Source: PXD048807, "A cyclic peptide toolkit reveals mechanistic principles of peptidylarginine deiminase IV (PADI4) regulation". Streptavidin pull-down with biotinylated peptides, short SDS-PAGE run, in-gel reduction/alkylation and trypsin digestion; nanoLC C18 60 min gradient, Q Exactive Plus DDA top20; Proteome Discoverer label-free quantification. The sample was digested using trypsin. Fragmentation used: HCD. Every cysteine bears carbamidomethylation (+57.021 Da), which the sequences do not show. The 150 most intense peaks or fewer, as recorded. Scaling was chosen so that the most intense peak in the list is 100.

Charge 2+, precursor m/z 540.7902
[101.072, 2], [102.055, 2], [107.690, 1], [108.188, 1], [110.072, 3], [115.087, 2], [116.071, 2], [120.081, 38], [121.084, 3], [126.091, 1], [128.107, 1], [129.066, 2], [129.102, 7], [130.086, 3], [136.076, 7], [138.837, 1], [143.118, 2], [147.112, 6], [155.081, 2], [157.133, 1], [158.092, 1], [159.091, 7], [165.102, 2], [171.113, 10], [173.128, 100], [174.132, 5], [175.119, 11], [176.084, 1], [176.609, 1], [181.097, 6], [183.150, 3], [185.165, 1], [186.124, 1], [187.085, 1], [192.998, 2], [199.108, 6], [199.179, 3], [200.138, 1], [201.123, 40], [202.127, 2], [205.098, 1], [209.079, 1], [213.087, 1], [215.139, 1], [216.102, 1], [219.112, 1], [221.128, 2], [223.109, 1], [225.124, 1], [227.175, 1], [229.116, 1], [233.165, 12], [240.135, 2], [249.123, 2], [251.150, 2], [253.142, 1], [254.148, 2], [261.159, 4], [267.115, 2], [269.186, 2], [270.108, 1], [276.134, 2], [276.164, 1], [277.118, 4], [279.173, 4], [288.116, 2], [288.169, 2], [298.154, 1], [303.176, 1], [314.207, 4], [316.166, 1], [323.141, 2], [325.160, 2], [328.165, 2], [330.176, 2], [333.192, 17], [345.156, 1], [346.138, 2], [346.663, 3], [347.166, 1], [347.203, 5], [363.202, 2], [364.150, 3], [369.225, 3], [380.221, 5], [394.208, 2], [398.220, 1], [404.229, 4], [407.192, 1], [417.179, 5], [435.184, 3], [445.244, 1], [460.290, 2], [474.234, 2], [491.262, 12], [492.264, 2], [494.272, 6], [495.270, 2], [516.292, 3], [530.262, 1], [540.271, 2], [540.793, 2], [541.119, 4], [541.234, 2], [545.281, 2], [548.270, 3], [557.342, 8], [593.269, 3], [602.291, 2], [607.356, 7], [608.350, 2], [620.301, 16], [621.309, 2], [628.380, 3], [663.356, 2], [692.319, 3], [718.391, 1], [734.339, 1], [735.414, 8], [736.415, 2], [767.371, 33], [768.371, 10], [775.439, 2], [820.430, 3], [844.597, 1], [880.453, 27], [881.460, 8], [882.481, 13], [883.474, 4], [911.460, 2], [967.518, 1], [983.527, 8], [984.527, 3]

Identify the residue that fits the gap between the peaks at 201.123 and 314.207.
The spacing of 113.084 matches leucine or isoleucine (L/I), whose residue mass is 113.084.

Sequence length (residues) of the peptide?
9 residues.

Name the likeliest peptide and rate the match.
{"SLIFESAWK": "99%"}

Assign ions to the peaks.
* 173.128 = a2
* 201.123 = b2
* 120.081 = F immonium
* 767.371 = y6
* 880.453 = y7
* 333.192 = y2
* 620.301 = y5
* 491.262 = y4
* 233.165 = internal IF-CO
* 768.371 = y6 isotope
* 881.460 = y7 isotope
* 129.102 = y1-H2O
* 159.091 = W immonium
* 147.112 = y1
* 174.132 = a2 isotope
* 261.159 = internal IF
* 314.207 = b3
* 404.229 = y3
* 277.118 = internal FE
* 435.184 = internal FESA
* 121.084 = F immonium isotope
* 130.086 = y1-NH3
* 199.179 = internal LI-CO
* 364.150 = internal FES
* 621.309 = y5 isotope
* 202.127 = b2 isotope
* 602.291 = y5-H2O
* 249.123 = internal FE-CO
* 474.234 = y4-NH3
* 540.793 = parent++
* 492.264 = y4 isotope
* 346.138 = internal FES-H2O
* 102.055 = E immonium
* 316.166 = y2-NH3
* 345.156 = internal SAW
* 227.175 = internal LI
Probably mixed in: LHFFM[Oxidation]PGFAPLTAR/3 at m/z 540.95, with y1 175.119, b2 251.150, y3 347.203, b3 398.220, y4 460.290, y5 557.342, y6 628.380, b5 692.319